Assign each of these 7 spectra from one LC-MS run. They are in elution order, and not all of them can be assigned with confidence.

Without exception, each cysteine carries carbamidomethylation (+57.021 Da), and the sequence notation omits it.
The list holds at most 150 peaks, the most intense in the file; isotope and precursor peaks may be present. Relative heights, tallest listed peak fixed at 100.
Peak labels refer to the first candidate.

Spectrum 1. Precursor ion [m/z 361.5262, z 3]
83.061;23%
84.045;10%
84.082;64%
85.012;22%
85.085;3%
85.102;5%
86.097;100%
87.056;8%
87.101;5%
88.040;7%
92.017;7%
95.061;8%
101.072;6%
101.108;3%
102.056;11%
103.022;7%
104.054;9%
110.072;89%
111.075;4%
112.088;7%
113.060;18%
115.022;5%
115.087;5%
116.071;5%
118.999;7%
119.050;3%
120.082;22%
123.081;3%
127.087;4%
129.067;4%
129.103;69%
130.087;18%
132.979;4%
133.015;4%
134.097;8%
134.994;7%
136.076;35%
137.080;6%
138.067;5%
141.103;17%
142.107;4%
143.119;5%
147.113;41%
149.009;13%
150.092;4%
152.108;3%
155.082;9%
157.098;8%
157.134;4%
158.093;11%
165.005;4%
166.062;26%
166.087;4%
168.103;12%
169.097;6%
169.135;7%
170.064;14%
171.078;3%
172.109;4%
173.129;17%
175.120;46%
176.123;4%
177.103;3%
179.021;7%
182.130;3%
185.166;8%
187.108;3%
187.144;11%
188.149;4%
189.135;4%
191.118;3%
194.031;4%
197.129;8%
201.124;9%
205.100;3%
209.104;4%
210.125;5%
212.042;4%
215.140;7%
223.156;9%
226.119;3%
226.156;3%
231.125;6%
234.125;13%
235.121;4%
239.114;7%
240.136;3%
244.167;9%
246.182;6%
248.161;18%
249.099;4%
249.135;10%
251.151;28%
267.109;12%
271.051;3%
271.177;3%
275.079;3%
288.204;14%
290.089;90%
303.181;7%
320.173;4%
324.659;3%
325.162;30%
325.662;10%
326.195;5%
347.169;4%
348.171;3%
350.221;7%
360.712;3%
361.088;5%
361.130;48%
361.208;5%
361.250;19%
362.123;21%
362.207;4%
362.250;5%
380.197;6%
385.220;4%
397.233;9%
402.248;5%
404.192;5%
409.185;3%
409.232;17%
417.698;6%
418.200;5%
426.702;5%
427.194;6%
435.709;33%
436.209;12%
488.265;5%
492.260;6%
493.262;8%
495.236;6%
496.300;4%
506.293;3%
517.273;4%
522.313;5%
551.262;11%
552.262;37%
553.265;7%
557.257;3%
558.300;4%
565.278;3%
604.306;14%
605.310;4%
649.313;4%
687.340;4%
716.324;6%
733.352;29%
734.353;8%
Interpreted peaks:
y1 +R	175.12
y2 +L	288.20
y3 +N	402.25
y4 +S[+27.9949]	517.27
y5 +S	604.31
y6 +E	733.35
y7++ +H	435.71
b3 +VIH	350.22
b4++ +E	240.14
y1-NH3	158.09
y2-NH3	271.18
y3-NH3	385.22
y6-NH3	716.32
y7-H2O++	426.70
y7-NH3++	427.19
a2	185.17
int(IHE)	380.20
imm(E-H2O)	84.05
imm(L/I)	86.10
imm(N)	87.06
imm(E)	102.06
imm(H)	110.07
imm(R-NH3)	112.09
imm(L/I) isotope	87.10
imm(H) isotope	111.08
y1 isotope	176.12
y7++ isotope	436.21
y5 isotope	605.31
y6 isotope	734.35
Interpretation: VIHESS[+27.9949]NLR
Confidence in the match: 0.75
Next best: VIHES[+27.9949]SNLR (0.10)
The fragments leave the site open.

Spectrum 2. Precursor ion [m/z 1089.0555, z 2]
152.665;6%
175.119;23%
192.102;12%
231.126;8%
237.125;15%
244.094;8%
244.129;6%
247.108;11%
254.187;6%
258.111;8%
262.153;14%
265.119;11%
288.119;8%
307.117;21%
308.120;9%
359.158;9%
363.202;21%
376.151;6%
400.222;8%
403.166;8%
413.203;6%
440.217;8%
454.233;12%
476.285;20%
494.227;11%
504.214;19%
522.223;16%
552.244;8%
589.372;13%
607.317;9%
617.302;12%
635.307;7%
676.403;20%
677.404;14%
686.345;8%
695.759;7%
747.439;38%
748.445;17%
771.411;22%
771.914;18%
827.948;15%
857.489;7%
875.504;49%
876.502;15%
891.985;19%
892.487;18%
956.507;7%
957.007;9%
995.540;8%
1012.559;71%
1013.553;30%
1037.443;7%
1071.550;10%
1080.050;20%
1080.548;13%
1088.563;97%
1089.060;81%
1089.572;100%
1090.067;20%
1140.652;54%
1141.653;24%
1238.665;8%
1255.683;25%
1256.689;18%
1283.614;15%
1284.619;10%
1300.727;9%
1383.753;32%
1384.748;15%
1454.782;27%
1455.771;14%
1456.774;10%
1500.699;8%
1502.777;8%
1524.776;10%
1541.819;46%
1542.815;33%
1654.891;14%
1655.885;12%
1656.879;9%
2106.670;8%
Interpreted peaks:
y1 +R	175.12
y2 +S	262.15
y3 +T	363.20
y4 +L	476.29
y5 +L	589.37
y6 +S	676.40
y7 +A	747.44
y8 +Q	875.50
y9 +H	1012.56
y10 +K	1140.65
y11 +D	1255.68
y12 +Q	1383.75
y13 +A	1454.78
y14 +S	1541.82
y14++	771.41
y15 +L	1654.89
y15++	827.95
y17++ +GA	891.99
y18++ +E	956.51
b2 +YT	265.12
b5 +EGA	522.22
b6 +L	635.31
b14	1500.70
y8-H2O	857.49
y9-NH3	995.54
y11-NH3	1238.67
y14-NH3	1524.78
b2-H2O	247.11
b3-H2O	376.15
b5-H2O	504.21
b6-H2O	617.30
b12-H2O	1283.61
a2	237.13
a5	494.23
precursor-NH3++	1080.05
precursor++	1088.56
int(QD)	244.09
int(DK)	244.13
int(EGA)	258.11
int(TEG)	288.12
int(TEGA)	359.16
int(LSAQ)	400.22
y6 isotope	677.40
y7 isotope	748.45
y14++ isotope	771.91
y8 isotope	876.50
y17++ isotope	892.49
y18++ isotope	957.01
precursor-NH3++ isotope	1080.55
precursor++ isotope	1089.06
y10 isotope	1141.65
y11 isotope	1256.69
b12-H2O isotope	1284.62
y12 isotope	1384.75
y14 isotope	1542.82
y15 isotope	1655.89
y15 2nd isotope	1656.88
Interpretation: YTEGALSAQDKHQASLLTSR via the M+1 peak
Confidence in the match: 0.99
Next best: none
Molecular formula: C92H150N28O33; Backbone bonds with an ion: 17 of 19; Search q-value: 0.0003; Order not shown by the fragments: Y1-T2, G4-A5

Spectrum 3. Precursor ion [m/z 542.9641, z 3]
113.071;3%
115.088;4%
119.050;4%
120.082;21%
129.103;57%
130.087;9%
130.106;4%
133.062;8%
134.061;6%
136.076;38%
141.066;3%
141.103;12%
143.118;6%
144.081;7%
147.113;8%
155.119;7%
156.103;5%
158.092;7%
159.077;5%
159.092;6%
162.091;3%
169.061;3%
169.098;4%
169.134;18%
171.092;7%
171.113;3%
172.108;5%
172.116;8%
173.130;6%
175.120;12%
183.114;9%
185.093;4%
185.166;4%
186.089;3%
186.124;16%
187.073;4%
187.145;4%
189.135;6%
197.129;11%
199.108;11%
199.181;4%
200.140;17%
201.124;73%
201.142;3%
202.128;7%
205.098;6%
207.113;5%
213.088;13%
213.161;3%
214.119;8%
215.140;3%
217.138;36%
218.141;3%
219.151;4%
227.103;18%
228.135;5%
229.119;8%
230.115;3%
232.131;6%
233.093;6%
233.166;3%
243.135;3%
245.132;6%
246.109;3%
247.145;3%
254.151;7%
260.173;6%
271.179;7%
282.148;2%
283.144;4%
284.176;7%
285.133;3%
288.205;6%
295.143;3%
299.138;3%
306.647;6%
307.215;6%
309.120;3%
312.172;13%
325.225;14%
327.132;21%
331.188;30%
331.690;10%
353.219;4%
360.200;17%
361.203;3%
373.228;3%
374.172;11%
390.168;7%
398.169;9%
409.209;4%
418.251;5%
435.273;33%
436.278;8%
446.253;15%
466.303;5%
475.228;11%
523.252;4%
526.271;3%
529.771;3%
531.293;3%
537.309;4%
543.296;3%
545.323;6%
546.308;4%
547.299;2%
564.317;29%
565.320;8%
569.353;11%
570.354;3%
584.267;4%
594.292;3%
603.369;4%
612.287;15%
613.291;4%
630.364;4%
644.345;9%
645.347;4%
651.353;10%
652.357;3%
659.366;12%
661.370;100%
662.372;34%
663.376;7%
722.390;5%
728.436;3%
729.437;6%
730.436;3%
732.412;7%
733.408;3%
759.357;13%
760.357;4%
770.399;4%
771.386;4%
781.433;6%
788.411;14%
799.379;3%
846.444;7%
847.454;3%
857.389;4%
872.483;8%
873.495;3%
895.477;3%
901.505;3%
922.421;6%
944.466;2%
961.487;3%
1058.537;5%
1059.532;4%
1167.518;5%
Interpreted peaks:
y1 +R[+14.0157]	189.14
y2 +V	288.21
y3 +F	435.27
y4 +E	564.32
y5 +P	661.37
y5++	331.19
y6 +A	732.41
y7 +N	846.44
y8 +D	961.49
y9 +P	1058.54
y9++	529.77
b2 +MI	245.13
b3 +K	373.23
b5 +PV	569.35
b7 +PD	781.43
b8 +N	895.48
y1-NH3	172.11
y2-NH3	271.18
y3-NH3	418.25
y4-H2O	546.31
y4-NH3	547.30
y5-NH3	644.35
a2	217.14
int(NAP)	283.14
int(KPV)	325.23
int(PDN)	327.13
int(PEF)	374.17
int(PDNA)	398.17
int(PVPD)	409.21
int(PVPDN)	523.25
int(PVPDNA)	594.29
imm(F)	120.08
a2 isotope	218.14
y5++ isotope	331.69
y3 isotope	436.28
y4 isotope	565.32
b5 isotope	570.35
y5-NH3 isotope	645.35
y5 isotope	662.37
y5 2nd isotope	663.38
y6 isotope	733.41
y7 isotope	847.45
y9 isotope	1059.53
Interpretation: MIKPVPDNAPEFVR[+14.0157]
Confidence in the match: 0.85
Next best: none
Molecular formula: C74H119N19O20S; Backbone bonds with an ion: 11 of 13; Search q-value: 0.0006; Order not shown by the fragments: M1-I2, P4-V5

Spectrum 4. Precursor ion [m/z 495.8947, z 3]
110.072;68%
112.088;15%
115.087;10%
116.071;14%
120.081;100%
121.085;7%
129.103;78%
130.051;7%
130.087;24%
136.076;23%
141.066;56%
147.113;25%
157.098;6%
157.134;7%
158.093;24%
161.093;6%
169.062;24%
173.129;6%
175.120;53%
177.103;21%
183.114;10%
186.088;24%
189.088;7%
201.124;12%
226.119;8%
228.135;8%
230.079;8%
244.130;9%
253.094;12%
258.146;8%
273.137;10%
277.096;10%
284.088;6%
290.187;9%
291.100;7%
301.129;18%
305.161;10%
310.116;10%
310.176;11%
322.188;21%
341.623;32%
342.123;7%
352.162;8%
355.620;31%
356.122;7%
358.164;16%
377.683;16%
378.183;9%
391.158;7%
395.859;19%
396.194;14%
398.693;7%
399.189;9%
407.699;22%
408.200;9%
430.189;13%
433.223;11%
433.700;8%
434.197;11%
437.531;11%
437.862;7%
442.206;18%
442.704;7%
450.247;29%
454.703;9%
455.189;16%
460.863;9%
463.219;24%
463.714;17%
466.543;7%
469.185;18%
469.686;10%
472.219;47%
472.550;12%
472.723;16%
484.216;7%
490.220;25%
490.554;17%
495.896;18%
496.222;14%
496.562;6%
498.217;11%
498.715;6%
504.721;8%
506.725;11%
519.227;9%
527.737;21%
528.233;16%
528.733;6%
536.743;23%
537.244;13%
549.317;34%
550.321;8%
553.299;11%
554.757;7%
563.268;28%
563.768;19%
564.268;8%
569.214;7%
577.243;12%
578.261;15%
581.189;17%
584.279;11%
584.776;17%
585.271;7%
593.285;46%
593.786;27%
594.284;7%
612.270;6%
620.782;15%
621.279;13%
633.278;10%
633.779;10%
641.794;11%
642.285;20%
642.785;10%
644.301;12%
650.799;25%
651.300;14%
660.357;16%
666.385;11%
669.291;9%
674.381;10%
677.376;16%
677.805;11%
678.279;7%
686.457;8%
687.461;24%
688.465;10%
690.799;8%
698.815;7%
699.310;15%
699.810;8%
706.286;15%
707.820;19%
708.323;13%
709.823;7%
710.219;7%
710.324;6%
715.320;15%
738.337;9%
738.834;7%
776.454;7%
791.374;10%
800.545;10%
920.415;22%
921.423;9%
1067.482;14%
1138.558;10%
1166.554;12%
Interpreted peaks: none
Interpretation: unassigned

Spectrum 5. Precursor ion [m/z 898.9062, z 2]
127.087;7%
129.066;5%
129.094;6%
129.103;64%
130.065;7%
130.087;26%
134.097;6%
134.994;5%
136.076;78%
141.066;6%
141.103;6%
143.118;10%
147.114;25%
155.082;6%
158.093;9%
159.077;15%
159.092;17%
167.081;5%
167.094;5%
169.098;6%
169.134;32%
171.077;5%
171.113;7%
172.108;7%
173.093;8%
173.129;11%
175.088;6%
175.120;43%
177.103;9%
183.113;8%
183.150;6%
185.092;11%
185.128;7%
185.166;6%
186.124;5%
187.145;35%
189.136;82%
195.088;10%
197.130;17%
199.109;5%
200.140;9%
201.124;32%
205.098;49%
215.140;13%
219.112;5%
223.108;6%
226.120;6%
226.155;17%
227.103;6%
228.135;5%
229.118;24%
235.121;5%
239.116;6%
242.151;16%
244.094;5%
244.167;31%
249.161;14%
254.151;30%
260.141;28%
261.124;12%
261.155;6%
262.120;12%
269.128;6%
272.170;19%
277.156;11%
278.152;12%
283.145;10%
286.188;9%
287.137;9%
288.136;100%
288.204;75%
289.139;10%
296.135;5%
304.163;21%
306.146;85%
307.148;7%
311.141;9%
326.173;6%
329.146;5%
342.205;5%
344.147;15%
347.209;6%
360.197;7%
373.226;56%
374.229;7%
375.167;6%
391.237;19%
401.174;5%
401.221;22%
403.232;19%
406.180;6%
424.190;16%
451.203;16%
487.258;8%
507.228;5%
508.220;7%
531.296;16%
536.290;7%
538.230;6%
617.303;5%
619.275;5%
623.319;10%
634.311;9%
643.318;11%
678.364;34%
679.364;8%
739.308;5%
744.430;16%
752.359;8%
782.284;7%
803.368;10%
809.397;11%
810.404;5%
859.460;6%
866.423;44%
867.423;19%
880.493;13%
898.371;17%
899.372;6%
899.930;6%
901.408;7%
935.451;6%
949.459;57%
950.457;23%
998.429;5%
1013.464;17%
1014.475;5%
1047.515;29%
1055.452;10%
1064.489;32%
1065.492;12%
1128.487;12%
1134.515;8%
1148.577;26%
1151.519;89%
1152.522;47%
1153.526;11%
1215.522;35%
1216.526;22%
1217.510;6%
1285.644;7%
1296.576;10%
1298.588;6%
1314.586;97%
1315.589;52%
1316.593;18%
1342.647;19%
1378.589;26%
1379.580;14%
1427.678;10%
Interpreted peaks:
y1 +R	175.12
y2 +D[+14.0157]	304.16
y3 +V	403.23
y4 +Q	531.30
y5 +F	678.36
y6 +M	809.40
y7 +G	866.42
y8 +M[+15.9949]	1013.46
y8++	507.23
y9 +D	1128.49
y10 +S	1215.52
y11 +Y	1378.59
b2 +FG	205.10
b3 +T	306.15
y1-NH3	158.09
y2-NH3	287.14
y8-CH4SO	949.46
y9-CH4SO	1064.49
y10-CH4SO	1151.52
y11-CH4SO	1314.59
y12-CH4SO	1427.68
b3-H2O	288.14
b4-H2O	401.22
b10-CH4SO	1055.45
a2	177.10
a3	278.15
imm(Y)	136.08
b3-H2O isotope	289.14
b3 isotope	307.15
y5 isotope	679.36
y6 isotope	810.40
y7 isotope	867.42
y8-CH4SO isotope	950.46
y8 isotope	1014.48
y9-CH4SO isotope	1065.49
y10-CH4SO isotope	1152.52
y10-CH4SO 2nd isotope	1153.53
y10 isotope	1216.53
y11-CH4SO isotope	1315.59
y11-CH4SO 2nd isotope	1316.59
y11 isotope	1379.58
Interpretation: FGTIYSDM[+15.9949]GMFQVD[+14.0157]R
Confidence in the match: 0.55
Next best: FGTIYSDM[+15.9949]GMFQVDR[+14.0157] (0.35)
The fragments leave the site open.

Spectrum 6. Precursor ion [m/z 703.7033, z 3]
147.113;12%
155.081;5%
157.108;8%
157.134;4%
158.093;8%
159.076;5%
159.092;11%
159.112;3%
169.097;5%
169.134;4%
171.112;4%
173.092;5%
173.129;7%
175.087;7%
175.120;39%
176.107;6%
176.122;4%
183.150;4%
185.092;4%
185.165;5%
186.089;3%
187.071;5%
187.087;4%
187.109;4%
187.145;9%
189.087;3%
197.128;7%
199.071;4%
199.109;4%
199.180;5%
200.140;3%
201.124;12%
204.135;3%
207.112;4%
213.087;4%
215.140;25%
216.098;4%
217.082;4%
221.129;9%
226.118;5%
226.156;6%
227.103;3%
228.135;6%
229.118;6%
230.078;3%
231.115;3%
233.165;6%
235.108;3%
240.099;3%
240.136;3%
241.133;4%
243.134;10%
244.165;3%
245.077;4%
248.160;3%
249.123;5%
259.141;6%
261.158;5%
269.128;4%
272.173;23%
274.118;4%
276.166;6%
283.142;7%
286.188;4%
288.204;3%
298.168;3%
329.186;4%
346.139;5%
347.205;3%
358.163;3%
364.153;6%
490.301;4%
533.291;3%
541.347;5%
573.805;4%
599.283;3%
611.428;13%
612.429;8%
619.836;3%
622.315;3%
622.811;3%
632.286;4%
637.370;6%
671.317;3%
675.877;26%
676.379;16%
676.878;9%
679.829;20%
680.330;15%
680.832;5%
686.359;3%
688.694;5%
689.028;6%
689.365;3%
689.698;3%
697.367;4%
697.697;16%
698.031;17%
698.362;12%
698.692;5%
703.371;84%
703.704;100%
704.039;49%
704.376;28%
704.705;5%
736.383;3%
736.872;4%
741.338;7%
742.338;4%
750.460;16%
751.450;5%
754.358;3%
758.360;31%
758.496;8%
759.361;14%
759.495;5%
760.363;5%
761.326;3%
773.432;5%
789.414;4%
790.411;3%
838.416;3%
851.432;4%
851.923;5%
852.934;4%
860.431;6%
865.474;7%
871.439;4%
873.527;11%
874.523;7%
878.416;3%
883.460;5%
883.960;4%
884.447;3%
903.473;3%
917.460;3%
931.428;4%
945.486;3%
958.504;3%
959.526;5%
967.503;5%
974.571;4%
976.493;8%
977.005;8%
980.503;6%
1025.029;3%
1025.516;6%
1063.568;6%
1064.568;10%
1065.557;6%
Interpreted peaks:
y1 +R	175.12
y2 +T	276.17
y4 +TL	490.30
y5 +F	637.37
y6 +I	750.46
y7 +D	865.47
y8 +D	980.50
y11++ +ITR	675.88
y15++	883.46
y16++ +W	976.49
b6	758.36
b7 +I	871.44
b10++ +TRD	622.32
b11++ +D	679.83
b12++ +I	736.38
b14++ +FT	860.43
b16++ +LT	967.50
y1-H2O	157.11
y1-NH3	158.09
y2-NH3	259.14
b6-NH3	741.34
b11-NH3++	671.32
b14-H2O++	851.43
b14-NH3++	851.92
b16-H2O++	958.50
precursor-H2O+++	697.37
precursor-NH3+++	697.70
precursor+++	703.37
imm(W)	159.09
y1 isotope	176.12
b10++ isotope	622.81
y11++ isotope	676.38
y11++ 2nd isotope	676.88
b11++ isotope	680.33
b11++ 2nd isotope	680.83
precursor-NH3+++ isotope	698.03
precursor-NH3+++ 2nd isotope	698.36
precursor-NH3+++ 3rd isotope	698.69
precursor+++ isotope	703.70
precursor+++ 2nd isotope	704.04
precursor+++ 3rd isotope	704.38
b6-NH3 isotope	742.34
b6 isotope	759.36
b6 2nd isotope	760.36
y15++ isotope	883.96
Interpretation: RWSVNDITRDDIFTLTR via the M+1 peak
Confidence in the match: 0.99
Next best: none
Molecular formula: C92H146N28O29; Backbone bonds with an ion: 12 of 16; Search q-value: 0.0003; Order not shown by the fragments: S3-D6, T8-R9

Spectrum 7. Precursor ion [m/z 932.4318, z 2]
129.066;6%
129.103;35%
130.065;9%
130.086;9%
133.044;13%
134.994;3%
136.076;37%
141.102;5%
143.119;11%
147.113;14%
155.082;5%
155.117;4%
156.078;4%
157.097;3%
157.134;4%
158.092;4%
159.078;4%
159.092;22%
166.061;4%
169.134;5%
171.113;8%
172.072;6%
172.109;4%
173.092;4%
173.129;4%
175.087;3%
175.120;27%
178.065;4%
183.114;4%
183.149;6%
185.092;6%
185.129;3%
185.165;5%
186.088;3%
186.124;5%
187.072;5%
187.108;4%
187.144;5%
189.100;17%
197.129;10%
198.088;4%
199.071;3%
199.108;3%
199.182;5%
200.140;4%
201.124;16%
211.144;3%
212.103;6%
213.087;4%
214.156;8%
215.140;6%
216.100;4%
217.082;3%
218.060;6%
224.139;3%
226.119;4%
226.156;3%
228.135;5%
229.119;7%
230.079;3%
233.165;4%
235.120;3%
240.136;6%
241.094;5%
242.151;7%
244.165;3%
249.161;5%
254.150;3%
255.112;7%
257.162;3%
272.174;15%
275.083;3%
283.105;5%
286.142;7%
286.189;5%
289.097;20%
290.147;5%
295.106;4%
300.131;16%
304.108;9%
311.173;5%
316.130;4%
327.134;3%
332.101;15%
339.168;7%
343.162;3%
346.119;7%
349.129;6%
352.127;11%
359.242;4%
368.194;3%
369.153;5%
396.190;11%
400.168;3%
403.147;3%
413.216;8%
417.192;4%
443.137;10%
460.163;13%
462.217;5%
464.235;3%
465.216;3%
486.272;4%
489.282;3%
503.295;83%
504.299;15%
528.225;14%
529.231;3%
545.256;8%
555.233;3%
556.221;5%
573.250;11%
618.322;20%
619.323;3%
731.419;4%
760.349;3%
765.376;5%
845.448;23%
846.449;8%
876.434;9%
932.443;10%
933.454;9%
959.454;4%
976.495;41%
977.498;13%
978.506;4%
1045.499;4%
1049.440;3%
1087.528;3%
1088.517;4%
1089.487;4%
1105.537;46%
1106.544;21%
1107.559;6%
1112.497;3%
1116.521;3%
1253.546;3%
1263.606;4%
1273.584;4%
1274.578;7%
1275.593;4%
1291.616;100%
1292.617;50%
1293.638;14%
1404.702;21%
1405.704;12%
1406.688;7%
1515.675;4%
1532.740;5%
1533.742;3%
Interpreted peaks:
y3 +GLR[+14.0157]	359.24
y5 +GS	503.30
y6 +D	618.32
y8 +NI	845.45
y9 +M	976.50
y10 +E	1105.54
y11 +W	1291.62
y12 +I	1404.70
b3 +GGG	172.07
b4 +C	332.10
b5 +Q	460.16
b6 +I	573.25
y1-NH3	172.11
y5-NH3	486.27
y9-NH3	959.45
y10-H2O	1087.53
y10-NH3	1088.52
y11-NH3	1274.58
b5-NH3	443.14
b6-H2O	555.23
b6-NH3	556.22
a4	304.11
a6	545.26
int(GL-CO)	143.12
int(GL)	171.11
int(NI-CO)	200.14
int(ID-CO)	201.12
int(QI-CO)	214.16
int(GC)	218.06
int(NI)	228.14
int(ID)	229.12
int(QI)	242.15
int(GGC)	275.08
int(IDG)	286.14
int(CQ)	289.10
int(WE)	316.13
int(NID)	343.16
int(GCQ)	346.12
imm(C(cam))	133.04
imm(W)	159.09
y5 isotope	504.30
y6 isotope	619.32
y8 isotope	846.45
y9 isotope	977.50
y9 2nd isotope	978.51
y10 isotope	1106.54
y11 isotope	1292.62
y12 isotope	1405.70
Interpretation: GGGCQIWEMNIDGSGLR[+14.0157]
Confidence in the match: 0.30
Next best: none

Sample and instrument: Species in the dataset: Candidatus Kuenenia stuttgartensis and Candidatus Brocadia sapporoensis. Experimental condition: material: enrichment culture biomass. The digest was prepared with trypsin. The measurements used Q Exactive as the mass spectrometer and HCD for fragmentation.